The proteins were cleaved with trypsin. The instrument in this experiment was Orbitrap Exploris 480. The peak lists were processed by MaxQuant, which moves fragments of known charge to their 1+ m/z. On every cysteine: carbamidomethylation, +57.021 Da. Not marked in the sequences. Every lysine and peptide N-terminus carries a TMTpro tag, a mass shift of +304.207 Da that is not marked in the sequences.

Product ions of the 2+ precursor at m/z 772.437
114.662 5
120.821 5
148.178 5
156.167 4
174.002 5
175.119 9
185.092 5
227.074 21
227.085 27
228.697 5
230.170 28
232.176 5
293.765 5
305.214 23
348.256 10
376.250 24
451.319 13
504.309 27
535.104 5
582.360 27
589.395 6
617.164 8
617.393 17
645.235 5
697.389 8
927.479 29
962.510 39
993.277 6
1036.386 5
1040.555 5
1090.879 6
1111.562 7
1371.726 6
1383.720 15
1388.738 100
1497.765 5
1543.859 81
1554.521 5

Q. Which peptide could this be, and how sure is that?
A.
- AQITEDMK (near certain, 99%)

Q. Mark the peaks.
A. {"451.319": "y1", "582.360": "y2", "697.389": "y3", "927.479": "y5", "1040.555": "y6", "376.250": "b1", "504.309": "b2", "617.393": "b3", "962.510": "b6", "348.256": "a1", "589.395": "a3", "1543.859": "p", "305.214": "cleaved tag"}

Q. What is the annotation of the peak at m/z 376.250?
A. Peak at m/z 376.250, assigned b1: the first residue (A), charge 1+.

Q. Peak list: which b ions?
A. b1, b2, b3 and b6.

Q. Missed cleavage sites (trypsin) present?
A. Zero.

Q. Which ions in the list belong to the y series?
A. y1, y2, y3, y5 and y6.